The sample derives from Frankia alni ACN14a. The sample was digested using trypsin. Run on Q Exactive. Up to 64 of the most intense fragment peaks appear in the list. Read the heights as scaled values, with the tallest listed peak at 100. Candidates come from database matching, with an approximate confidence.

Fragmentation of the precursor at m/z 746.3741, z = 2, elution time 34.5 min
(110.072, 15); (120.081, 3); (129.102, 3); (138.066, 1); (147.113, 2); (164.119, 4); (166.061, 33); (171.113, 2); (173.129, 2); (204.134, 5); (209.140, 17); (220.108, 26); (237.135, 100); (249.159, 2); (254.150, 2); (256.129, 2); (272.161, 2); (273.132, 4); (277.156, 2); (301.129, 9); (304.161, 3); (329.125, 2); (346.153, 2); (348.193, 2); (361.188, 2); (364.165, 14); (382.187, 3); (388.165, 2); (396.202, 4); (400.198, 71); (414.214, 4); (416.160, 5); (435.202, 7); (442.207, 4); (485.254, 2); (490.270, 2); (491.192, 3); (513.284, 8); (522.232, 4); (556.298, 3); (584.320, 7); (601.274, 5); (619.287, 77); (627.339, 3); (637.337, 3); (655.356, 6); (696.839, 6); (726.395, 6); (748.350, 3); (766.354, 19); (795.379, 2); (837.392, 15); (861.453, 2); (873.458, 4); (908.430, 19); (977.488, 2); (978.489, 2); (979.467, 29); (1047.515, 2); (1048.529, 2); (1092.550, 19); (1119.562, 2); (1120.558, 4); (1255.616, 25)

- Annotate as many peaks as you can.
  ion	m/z
y1 +K	147.113
y2 +G	204.134
y3 +C(cam)	364.165
y4 +A	435.202
y5 +S	522.232
y6 +P	619.287
y7 +F	766.354
y8 +A	837.392
y9 +A	908.430
y10 +A	979.467
y11 +I	1092.550
y12 +Y	1255.616
y13(2+) +H	696.839
b2 +VH	237.135
b3 +Y	400.198
b4 +I	513.284
b5 +A	584.320
b6 +A	655.356
b7 +A	726.395
b8 +F	873.458
y1-18	129.102
y3-18	346.153
y6-18	601.274
y7-18	748.350
b3-18	382.187
a2	209.140
int(YI-28)	249.159
int(PSA)	256.129
int(HY-28)	273.132
int(YI)	277.156
int(HY)	301.129
int(YIA)	348.193
int(AAAF)	361.188
int(HYI)	414.214
int(PSAC(cam))	416.160
int(HYIA)	485.254
imm H	110.072
imm F	120.081

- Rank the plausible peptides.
  VHYIAAAFPSAC(cam)GK
Confidence in the match: confident, 99%
Alternatives: -

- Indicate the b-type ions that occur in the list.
  b2, b3, b4, b5, b6, b7 and b8.

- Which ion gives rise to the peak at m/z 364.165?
  The ion observed at m/z 364.165 is y3. It represents the last 3 residues (CGK), charge 1+.

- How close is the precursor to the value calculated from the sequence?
  -0.2 ppm, based on a calculated m/z of 746.3743.

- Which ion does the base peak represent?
  m/z 237.135 corresponds to b2, i.e. the first 2 residues (VH), charge 1+.